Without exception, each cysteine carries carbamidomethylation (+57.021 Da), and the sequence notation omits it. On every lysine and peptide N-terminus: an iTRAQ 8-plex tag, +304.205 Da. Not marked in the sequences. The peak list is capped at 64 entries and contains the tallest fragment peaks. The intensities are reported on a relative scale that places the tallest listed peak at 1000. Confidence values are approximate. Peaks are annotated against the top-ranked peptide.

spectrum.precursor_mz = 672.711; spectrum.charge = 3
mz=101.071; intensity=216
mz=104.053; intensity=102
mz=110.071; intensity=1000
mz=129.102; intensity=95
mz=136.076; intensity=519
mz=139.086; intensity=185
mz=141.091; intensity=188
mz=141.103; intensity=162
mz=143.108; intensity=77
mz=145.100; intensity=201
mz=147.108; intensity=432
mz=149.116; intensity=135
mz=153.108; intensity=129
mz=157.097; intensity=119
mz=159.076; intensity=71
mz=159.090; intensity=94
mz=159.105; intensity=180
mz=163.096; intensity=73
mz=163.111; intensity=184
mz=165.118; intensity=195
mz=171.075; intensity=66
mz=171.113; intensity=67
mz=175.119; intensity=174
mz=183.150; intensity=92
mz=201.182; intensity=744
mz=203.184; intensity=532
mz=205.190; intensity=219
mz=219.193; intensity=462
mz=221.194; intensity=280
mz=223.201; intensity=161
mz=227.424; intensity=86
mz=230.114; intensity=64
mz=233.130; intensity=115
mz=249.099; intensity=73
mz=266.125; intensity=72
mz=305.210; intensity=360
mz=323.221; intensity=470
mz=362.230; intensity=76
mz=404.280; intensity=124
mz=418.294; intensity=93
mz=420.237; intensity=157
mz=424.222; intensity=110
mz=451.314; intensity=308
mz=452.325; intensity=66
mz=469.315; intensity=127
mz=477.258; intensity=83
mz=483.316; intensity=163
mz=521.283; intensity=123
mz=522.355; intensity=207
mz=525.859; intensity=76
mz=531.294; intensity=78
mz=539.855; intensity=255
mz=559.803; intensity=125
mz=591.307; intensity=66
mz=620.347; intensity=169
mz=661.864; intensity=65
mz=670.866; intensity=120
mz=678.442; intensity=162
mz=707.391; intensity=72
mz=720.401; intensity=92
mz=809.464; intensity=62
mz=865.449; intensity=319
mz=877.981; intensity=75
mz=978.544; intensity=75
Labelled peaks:
451.314 y1 +K
522.355 y2 +A
678.442 y4 +GV
420.237 b1 +D
521.283 b2 +T
620.347 b3 +V
707.391 b4 +S
865.449 b6 +TG
978.544 b7 +L
104.053 imm(M)
305.210 cleaved tag
Best candidate: DTVSTGLTGAMGVAK
Confidence: very likely, 90%
Calculated monoisotopic mass: 2015.1182 Da
Cleavages seen: 9 of 14
Source protein: Perilipin-4 (PLIN4, A0A452E3E5)
Species: Capra hircus
Residues the ladder does not order: T5-G6, T8-M11, G12-V13

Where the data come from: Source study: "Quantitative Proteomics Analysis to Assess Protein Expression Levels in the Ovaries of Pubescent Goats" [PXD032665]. Sample species: Capra hircus. The peptides come from proteins digested with trypsin. Mass spectrometer: Q Exactive HF.